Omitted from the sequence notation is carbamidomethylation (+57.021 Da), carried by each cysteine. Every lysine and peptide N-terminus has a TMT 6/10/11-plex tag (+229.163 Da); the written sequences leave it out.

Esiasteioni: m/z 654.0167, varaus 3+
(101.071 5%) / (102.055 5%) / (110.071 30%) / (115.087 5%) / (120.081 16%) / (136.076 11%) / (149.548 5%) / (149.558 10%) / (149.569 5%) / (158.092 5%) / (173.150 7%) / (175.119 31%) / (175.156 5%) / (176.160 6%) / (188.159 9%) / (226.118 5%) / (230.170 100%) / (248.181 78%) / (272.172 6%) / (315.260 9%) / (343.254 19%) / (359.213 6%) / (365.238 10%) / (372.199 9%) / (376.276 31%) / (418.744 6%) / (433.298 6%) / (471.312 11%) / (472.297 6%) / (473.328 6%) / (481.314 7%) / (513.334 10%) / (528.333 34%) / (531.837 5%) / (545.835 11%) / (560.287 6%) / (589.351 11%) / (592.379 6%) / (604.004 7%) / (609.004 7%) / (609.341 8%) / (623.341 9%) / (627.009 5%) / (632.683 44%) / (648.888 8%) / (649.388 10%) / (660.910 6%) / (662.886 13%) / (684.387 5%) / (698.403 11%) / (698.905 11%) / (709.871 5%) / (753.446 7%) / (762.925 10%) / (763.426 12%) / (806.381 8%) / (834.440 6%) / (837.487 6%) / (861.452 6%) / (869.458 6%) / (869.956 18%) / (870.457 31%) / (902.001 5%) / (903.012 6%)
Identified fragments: 175.12 (y1 +R), 343.25 (b1 +L), 481.31 (b4^2+ +KFN), 545.84 (b5^2+ +E), 589.35 (b6^2+ +S), 662.89 (b7^2+ +F), 698.40 (b8^2+ +A), 762.93 (b9^2+ +E), 158.09 (y1-NH3), 372.20 (y3-CH4SO), 806.38 (y7-CH4SO), 315.26 (a1), 632.68 (precursor-CH4SO^3+), 102.06 (imm(E)), 120.08 (imm(F)), 230.17 (whole tag), 698.91 (b8^2+ 13C), 763.43 (b9^2+ 13C)
Best match: LKFNESFAEM[Oxidation]NR
Estimated probability: 0.99
Modified residues: oxidation on M10 | Precursor mass error: -0.4 ppm | Matched intensity: 40% | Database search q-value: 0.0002 | Residues the ladder does not order: K2-N4, M10-N11

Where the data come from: Origin (species): Sus scrofa domesticus. Sample conditions: strain: Large White; material: myocardial tissue. The digestion used trypsin. These are HCD spectra acquired on Orbitrap Fusion.